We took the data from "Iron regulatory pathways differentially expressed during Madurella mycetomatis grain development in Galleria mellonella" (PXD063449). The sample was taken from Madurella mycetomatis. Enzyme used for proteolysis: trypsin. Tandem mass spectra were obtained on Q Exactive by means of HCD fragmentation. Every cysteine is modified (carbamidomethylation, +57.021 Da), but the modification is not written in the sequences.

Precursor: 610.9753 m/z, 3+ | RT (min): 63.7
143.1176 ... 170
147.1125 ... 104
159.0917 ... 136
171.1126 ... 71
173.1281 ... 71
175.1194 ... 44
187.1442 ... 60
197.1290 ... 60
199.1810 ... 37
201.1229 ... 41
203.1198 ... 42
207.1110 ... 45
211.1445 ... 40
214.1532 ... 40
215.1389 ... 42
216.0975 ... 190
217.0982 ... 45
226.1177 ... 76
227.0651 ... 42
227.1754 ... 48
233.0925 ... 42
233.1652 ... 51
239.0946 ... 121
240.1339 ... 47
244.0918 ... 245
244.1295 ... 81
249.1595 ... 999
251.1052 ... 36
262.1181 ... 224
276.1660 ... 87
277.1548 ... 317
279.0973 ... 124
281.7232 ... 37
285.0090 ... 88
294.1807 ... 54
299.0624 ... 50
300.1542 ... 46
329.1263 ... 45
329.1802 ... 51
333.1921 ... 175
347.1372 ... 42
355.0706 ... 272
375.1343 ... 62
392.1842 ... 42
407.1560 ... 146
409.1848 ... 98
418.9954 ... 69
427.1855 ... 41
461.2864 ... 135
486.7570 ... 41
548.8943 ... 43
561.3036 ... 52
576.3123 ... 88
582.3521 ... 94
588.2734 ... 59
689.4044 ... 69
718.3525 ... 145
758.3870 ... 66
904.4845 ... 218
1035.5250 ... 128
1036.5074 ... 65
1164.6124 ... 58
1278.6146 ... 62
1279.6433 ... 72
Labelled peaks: 147.11 y1; 159.09 imm W; 249.16 a2; 277.15 b2; 329.13 int QMS-H2O; 329.18 int SQL; 333.19 y2; 347.14 int QMS; 375.13 int DQM; 392.18 int LYD; 407.16 int YDQ; 461.29 y3; 576.31 y4; 689.40 y5; 904.48 y7; 1035.53 y8; 1278.61 y10
Shortlist:
  LYLYDQMSQLDKWK, probability 99%
Modifications: none; Chemical formula: C85H127N19O24S; Backbone bonds with an ion: 9 of 13; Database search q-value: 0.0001; Protein: Vesicular-fusion protein sec17 (MMYC01_201408, A0A175WC63); Location: 260-273; Species: Madurella mycetomatis; Neutral mass: 1829.904 Da; Residues whose order the peaks leave open: L1-Y2, L3-Y4, D5-Q6, S8-Q9